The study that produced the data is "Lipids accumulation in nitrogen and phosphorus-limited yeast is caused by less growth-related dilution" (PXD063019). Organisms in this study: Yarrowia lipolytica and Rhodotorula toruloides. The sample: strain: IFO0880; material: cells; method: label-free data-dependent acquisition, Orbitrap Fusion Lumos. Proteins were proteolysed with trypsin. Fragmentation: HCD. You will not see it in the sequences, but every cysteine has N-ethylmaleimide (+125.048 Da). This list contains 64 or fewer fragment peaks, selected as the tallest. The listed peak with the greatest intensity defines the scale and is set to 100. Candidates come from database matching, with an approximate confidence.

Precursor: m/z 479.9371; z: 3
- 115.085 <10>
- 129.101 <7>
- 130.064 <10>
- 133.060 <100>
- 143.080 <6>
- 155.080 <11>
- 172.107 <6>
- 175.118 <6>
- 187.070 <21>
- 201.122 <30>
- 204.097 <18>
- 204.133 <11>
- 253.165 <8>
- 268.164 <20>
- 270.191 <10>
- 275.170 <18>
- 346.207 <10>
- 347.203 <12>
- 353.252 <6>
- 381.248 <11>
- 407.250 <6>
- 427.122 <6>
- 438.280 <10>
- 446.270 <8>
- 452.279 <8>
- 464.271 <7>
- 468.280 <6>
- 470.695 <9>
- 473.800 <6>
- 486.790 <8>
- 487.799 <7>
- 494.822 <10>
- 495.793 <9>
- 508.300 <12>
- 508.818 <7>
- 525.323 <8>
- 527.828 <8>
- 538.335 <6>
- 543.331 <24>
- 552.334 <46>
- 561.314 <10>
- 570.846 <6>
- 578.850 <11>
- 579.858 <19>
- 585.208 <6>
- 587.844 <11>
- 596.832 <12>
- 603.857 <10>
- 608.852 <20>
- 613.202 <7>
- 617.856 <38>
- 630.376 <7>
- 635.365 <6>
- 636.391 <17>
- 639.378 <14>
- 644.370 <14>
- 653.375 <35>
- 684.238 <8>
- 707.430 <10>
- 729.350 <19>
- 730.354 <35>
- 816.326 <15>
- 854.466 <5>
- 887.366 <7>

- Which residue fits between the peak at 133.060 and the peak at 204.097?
  The observed gap, 71.037, agrees with the residue mass of alanine (A), 71.037.

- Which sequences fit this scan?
  LRHTKPGLLSMAN
Estimated confidence: 0.99

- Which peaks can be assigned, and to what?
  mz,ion
133.06,y1+
155.08,internal-PG
187.07,y2-NH3+
201.12,internal-LS
204.10,y2+
253.17,b2-NH3+
268.16,internal-PGL
270.19,b2+
381.25,internal-PGLL
407.25,b3+
452.28,b8++
468.28,internal-PGLLS
508.30,b4+
508.82,b9++
543.33,b10-H2O++
552.33,b10++
608.85,b11-H2O++
617.86,b11++
636.39,b5+
644.37,b12-H2O++
653.38,b12++

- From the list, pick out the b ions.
  b2, b3, b4, b5, b8, b9, b10, b11 and b12.

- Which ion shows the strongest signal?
  The annotation at m/z 133.060 is y1+, which stands for the last residue (N), charge 1+.